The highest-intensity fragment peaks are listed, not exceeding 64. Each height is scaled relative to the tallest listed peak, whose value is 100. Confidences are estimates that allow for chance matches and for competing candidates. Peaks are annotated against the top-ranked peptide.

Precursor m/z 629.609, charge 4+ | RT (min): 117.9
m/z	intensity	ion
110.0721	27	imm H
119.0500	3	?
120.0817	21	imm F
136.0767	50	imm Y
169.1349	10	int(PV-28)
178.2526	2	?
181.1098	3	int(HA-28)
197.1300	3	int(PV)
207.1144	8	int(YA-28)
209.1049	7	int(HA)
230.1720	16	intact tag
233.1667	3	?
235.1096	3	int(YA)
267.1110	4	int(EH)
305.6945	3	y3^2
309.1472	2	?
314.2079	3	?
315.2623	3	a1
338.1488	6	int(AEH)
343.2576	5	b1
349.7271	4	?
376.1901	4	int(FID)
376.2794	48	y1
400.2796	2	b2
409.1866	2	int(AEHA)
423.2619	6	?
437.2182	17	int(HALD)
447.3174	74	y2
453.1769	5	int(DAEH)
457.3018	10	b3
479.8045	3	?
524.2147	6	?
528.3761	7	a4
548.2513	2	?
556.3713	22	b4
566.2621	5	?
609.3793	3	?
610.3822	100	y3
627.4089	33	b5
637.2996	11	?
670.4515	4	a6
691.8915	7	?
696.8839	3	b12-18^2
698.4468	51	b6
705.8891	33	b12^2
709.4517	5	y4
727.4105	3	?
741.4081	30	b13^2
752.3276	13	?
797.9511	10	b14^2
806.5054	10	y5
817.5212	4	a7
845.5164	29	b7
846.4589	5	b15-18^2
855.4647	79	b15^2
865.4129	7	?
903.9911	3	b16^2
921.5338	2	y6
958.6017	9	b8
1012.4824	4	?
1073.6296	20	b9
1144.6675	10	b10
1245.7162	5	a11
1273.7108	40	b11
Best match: (tmt)-LGGVAAFIDAEHALDPVYAK(tmt) (very high, 99%)
PTMs: a TMT 6/10/11-plex tag on the N-terminus and a TMT 6/10/11-plex tag on K20; Calculated mass: 2514.3888 Da; Intensity explained: 90%; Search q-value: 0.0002; Protein: Protein RecA (recA, B8G068); Location: 87-106; Species: Desulfitobacterium hafniense; Observed mass: 2514.407 Da; Residues the ladder does not order: none

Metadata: The sample was taken from Desulfitobacterium hafniense DCB-2. Recorded for this sample: strain: DCB-2; material: cells; extract: OFF-Gel peptide fraction; fraction: 02. Peptides were produced with trypsin as the protease. The measurements used Orbitrap Fusion Lumos as the mass spectrometer and HCD for fragmentation.